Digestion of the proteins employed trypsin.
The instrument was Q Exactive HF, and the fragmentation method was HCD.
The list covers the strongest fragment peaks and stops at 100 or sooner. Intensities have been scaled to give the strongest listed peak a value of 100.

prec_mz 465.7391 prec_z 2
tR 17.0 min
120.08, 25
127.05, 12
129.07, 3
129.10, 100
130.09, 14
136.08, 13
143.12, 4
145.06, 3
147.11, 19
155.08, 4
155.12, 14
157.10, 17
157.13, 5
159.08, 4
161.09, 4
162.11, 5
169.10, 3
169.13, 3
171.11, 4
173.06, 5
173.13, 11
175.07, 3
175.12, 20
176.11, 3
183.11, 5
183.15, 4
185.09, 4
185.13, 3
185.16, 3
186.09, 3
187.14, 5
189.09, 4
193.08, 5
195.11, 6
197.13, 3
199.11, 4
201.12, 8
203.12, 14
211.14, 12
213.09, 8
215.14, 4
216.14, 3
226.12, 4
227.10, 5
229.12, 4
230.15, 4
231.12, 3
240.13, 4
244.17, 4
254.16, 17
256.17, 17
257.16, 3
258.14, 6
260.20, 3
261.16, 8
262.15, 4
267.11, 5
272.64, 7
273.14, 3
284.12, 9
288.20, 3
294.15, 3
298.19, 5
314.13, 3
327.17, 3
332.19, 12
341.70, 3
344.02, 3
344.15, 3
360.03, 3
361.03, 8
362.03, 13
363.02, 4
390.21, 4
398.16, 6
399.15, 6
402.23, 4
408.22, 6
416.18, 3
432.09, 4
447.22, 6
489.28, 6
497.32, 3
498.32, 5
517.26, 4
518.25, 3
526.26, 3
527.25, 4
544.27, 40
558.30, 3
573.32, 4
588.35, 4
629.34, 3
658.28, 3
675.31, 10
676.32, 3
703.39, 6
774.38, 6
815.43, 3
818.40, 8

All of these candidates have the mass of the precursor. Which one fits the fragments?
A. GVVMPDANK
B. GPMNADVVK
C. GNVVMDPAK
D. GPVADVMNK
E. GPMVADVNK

GVVMPDANK, choice A. Matched b and y ions by option: 10 for A, 2 for B, 1 for C, 3 for D and 3 for E.

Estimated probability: 99%
Assignments:
mz,ion
147.11,y1
261.16,y2
332.19,y3
447.22,y4
544.27,y5
272.64,y5^2
675.31,y6
774.38,y7
157.10,b2
256.17,b3
130.09,y1-NH3
526.26,y5-H2O
527.25,y5-NH3
658.28,y6-NH3
129.10,a2
284.12,int(PDA)
398.16,int(PDAN)